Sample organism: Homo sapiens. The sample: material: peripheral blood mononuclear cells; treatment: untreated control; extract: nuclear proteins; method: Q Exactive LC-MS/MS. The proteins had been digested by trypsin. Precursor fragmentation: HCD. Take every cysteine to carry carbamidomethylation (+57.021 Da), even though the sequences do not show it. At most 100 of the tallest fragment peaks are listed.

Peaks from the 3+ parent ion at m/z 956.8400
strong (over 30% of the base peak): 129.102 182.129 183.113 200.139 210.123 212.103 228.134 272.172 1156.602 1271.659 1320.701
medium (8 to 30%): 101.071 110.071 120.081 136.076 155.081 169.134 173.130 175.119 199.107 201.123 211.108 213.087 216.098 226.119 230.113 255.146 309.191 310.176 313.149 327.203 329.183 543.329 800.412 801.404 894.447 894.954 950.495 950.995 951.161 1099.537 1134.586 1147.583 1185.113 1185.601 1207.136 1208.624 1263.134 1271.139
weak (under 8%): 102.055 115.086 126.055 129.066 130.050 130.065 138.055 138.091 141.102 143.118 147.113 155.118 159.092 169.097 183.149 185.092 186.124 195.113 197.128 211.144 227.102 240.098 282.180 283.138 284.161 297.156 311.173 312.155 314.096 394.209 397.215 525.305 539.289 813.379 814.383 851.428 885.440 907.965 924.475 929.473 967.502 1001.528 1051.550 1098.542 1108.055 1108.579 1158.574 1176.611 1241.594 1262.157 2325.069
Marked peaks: 1156.60 -> y22++, 200.14 -> a2, 228.13 -> b2, 272.17 -> y2, 183.11 -> int. TV-H2O, 1320.70 -> y25++, 212.10 -> int. PN, 210.12 -> b2-H2O, 1207.14 -> y23++, 175.12 -> y1, 327.20 -> b3, 543.33 -> y5, 309.19 -> b3-H2O, 101.07 -> a1, 120.08 -> Imm-F, 800.41 -> y8, 951.00 -> y18++, 1271.14 -> y24++, 255.15 -> y2-NH3, 310.18 -> b3-NH3, 1099.54 -> y11 isotope, 894.95 -> y17++ isotope, 1147.58 -> y22-H2O++, 216.10 -> int. NT, 199.11 -> int. TP, 230.11 -> int. QT, 313.15 -> int. TPN, 329.18 -> int. VQT, 173.13 -> int. TV-CO, 211.11 -> b2-NH3, 201.12 -> int. TV, 894.45 -> y17++, 950.50 -> precursor-H2O+++, 102.06 -> Imm-E, 185.09 -> int. PS, 851.43 -> b8-NH3, 129.07 -> int. GA, 311.17 -> int. VQT-H2O, 1098.54 -> y11, 1262.16 -> y24-H2O++, 885.44 -> y17-H2O++, 967.50 -> b9, 539.29 -> b5-NH3, 525.31 -> y5-H2O
Call: QVVQTPNTVLSTPFRTPSNGAEGLTPR with an M+1 precursor
Certainty: 0.90
Modifications: none
Chemical formula: C124H203N37O41
Calculated mass: 2866.4937 Da
Explained intensity: 61%
Taxon: Homo sapiens
Measured neutral mass: 2867.498 Da (M+1 peak)